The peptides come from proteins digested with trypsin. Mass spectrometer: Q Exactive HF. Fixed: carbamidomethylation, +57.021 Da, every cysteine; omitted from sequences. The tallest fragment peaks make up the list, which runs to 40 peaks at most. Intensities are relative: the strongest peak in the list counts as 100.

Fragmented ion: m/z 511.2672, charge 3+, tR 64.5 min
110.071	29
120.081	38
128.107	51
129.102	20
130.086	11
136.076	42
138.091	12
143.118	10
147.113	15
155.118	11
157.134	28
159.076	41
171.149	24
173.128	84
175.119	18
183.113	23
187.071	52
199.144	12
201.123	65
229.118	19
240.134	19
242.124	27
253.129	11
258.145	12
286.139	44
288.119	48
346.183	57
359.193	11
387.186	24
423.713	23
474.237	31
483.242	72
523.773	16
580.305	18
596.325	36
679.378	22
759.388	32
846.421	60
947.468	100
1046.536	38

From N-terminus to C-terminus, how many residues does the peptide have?
15 residues in total.

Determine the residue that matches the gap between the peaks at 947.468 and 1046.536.
The gap comes to 99.068. The residue that fits is valine (V), residue mass 99.068.

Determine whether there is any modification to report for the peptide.
No, none.

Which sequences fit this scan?
VTGDIVTSYIHGGGR, 99%

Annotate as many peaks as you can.
imm(H): 110.07
imm(Y): 136.08
int(TG): 159.08
a2: 173.13
y1: 175.12
b2-H2O: 183.11
b2: 201.12
int(DI): 229.12
b3-H2O: 240.13
y5 2+: 242.12
b3: 258.15
int(GDI): 286.14
y4: 346.18
int(TGDI): 387.19
y8 2+: 423.71
y9 2+: 474.24
y5: 483.24
y10 2+: 523.77
y6: 596.33
y7: 759.39
y8: 846.42
y9: 947.47
y10: 1046.54